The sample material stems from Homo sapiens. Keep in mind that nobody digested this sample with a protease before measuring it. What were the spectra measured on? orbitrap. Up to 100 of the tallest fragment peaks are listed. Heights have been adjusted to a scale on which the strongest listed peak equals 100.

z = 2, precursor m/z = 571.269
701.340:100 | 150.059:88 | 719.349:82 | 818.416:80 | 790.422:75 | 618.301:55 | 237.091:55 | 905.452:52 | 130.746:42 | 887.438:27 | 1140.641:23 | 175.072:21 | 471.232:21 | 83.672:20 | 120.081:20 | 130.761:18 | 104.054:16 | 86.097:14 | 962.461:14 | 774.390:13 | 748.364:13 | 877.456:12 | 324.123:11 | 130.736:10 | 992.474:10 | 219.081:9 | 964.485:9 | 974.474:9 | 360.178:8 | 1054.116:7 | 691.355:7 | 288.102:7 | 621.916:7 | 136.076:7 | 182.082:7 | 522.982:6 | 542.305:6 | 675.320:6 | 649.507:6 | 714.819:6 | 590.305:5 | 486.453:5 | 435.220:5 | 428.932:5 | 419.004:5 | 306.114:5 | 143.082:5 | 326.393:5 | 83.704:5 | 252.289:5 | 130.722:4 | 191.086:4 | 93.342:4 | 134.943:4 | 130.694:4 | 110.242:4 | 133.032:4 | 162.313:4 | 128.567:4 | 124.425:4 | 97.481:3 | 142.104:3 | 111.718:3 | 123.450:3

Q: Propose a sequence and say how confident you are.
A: REANFTVSSM
How sure: very strong
Competing matches: none in contention

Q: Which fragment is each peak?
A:
104.054 immonium M
120.081 immonium F
150.059 y1
175.072 internal-SS
219.081 y2-H2O
237.091 y2
306.114 y3-H2O
324.123 y3
360.178 b6(2+)
471.232 b4
590.305 a5
618.301 b5
691.355 a6
701.340 b6-H2O
719.349 b6
790.422 a7
818.416 b7
877.456 a8
887.438 b8-H2O
905.452 b8
964.485 a9
974.474 b9-H2O
992.474 b9

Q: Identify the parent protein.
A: Eukaryotic initiation factor 4A-III (EIF4A3, P38919), residues 298 to 307.